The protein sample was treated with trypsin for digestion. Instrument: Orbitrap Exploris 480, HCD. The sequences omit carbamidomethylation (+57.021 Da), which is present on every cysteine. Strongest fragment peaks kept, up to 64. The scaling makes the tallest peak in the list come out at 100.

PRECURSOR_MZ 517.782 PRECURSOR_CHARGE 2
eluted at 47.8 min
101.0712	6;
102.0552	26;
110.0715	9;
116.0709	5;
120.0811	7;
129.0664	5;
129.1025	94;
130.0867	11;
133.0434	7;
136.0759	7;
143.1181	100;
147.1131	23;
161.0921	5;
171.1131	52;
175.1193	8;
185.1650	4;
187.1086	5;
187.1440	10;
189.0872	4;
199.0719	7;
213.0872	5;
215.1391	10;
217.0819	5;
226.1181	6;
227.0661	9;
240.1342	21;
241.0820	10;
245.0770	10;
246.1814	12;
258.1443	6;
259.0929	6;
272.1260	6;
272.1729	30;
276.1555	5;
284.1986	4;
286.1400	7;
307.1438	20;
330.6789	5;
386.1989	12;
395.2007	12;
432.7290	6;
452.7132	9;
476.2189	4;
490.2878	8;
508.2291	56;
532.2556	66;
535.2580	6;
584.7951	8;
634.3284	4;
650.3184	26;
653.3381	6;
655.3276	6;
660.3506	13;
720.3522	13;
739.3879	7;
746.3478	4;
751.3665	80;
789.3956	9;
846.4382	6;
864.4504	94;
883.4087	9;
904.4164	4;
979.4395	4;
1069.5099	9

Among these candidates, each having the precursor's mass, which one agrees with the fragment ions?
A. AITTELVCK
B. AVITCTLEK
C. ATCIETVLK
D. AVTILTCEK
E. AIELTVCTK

(B)

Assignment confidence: near certain, 99%
Ion assignments: immonium E (102.06); y1-18 (129.10); y1-17 (130.09); immonium C(cam) (133.04); a2 (143.12); y1 (147.11); b2 (171.11); y2-18 (258.14); y2 (276.16); b3 (284.20); y7^2+ (432.73); int. ITCT (476.22); y4 (490.29); y5 (650.32); y6 (751.37); y7-18 (846.44); y7 (864.45)